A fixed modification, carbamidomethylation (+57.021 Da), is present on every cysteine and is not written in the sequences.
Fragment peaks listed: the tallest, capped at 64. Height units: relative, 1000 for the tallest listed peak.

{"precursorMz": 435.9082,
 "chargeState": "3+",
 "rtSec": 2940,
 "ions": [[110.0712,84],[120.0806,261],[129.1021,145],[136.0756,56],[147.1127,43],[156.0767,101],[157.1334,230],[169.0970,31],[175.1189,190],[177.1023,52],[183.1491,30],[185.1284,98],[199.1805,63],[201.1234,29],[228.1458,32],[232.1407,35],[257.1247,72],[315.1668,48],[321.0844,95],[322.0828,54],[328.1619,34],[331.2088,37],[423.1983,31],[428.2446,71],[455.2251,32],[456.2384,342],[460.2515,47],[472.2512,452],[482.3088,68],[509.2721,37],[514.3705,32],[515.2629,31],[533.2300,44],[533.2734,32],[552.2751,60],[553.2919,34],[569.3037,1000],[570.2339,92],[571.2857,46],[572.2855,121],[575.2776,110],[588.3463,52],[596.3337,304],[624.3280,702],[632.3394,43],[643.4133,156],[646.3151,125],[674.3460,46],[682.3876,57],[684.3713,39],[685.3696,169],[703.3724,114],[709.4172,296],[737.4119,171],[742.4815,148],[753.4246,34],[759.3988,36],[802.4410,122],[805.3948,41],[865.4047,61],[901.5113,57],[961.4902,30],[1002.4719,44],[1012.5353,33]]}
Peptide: RAPMPALPPAER
Match probability: 99%
Lower-ranked matches: -
Modifications: none; Molecular formula: C57H96N18O15S; Precursor error: +0.3 ppm; Share of listed intensity explained: 56%; Bond coverage: 7 of 11; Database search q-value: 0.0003; Observed mass: 1304.703 Da
Explained peaks: 157.1334 -> int(AL-CO), 169.0970 -> int(AP), 175.1189 -> y1, 185.1284 -> int(AL), 228.1458 -> b2, 428.2446 -> a4, 455.2251 -> y4-NH3, 456.2384 -> b4, 472.2512 -> y4, 552.2751 -> y5-NH3, 553.2919 -> b5, 569.3037 -> y5, 596.3337 -> a6, 624.3280 -> b6, 682.3876 -> y6, 709.4172 -> a7, 737.4119 -> b7, 753.4246 -> y7
Another precursor seems to contribute: KAGFEVVDEGVR, charge 3, m/z 435.90; its peaks: 331.2088 -> y3, 460.2515 -> y4, 533.2734 -> b5, 575.2776 -> y5, 632.3394 -> b6, 674.3460 -> y6

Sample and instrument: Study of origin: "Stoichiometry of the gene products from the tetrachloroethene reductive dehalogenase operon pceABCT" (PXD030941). Proteolytic enzyme: trypsin. Measured on Orbitrap Exploris 480.